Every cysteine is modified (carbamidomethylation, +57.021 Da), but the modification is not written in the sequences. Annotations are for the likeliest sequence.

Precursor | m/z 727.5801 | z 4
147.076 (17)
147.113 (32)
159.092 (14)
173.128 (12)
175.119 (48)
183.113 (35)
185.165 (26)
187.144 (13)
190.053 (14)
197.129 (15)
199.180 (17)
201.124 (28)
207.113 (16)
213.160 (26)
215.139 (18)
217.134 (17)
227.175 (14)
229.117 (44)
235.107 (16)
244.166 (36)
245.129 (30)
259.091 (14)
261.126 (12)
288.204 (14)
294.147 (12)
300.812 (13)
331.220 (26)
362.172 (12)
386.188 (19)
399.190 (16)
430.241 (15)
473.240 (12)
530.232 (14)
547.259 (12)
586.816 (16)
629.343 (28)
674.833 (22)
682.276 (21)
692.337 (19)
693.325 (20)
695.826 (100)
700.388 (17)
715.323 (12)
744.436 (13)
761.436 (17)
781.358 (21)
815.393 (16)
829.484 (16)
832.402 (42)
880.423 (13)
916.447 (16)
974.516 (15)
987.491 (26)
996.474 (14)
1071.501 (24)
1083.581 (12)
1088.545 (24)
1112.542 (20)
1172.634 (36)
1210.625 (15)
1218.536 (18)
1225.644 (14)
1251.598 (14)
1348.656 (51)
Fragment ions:
147.113,y1 +K
244.166,y2 +P
629.343,y5 +PCK
700.388,y6 +A
815.393,y7 +D
916.447,y8 +T
987.491,y9 +A
1088.545,y10 +T
1251.598,y11 +Y
1348.656,y12 +P
674.833,y12++
235.107,b2 +YA
682.276,b6
781.358,b7 +V
880.423,b8 +V
1071.501,y10-NH3
207.113,a2
362.172,internal-PYT
386.188,internal-PCK
Hits:
  YAQDFGVVEENCFPYTATDAPCKPK [99%]
Chemical formula: C129H187N31O42S2
Precursor mass error: +0.7 ppm
From protein: Dipeptidyl peptidase 1 (Ctsc, P80067)
Residues: 309-333
Taxon: Rattus norvegicus

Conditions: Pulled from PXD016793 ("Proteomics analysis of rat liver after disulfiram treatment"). Sample organism: Rattus norvegicus. Recorded for this sample: strain: Sprague-Dawley; material: liver; treatment: none (standard diet alone); dose: 0 mg/kg body weight; medium: standard diet; time: 12 weeks. The proteins were cleaved with trypsin. Precursors were fragmented using HCD; instrument: Q Exactive.